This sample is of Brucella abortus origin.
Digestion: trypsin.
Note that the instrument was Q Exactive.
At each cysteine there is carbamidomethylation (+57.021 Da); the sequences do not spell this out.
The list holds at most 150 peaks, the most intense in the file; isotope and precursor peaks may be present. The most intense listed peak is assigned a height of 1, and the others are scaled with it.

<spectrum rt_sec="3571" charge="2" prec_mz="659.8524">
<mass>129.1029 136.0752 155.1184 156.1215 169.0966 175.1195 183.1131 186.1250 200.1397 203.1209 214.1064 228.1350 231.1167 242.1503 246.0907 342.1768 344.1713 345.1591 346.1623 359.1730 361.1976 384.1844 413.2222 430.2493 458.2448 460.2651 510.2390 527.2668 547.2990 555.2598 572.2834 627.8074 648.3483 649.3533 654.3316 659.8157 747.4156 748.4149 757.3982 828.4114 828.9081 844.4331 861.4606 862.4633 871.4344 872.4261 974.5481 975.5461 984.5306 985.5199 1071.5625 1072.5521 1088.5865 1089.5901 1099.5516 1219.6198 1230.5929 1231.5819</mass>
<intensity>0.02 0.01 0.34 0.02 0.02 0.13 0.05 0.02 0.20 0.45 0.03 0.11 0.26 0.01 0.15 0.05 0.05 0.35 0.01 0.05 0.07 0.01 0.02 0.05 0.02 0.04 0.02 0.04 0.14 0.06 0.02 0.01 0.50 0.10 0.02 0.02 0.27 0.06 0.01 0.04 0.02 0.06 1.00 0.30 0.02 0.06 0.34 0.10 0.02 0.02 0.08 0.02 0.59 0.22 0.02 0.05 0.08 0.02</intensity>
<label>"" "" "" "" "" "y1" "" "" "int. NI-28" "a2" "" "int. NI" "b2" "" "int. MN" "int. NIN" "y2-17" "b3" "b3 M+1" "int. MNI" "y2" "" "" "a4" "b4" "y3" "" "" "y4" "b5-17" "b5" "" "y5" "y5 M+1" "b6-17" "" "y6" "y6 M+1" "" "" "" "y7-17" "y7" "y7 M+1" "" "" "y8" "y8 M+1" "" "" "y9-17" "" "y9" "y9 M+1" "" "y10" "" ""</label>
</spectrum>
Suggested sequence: VMNINVTSVWR (99%)
Mods: none
Formula: C58H95N17O16S
Monoisotopic mass: 1317.6863 Da
Mass error: +3.0 ppm
Share of listed intensity explained: 86%
Bond coverage: 10 of 10
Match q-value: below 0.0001
Source protein: Oxidoreductase, short-chain dehydrogenase/reductase family (BruAb1_0467, Q57ES2)
Location: 112-122
Measured neutral mass: 1317.690 Da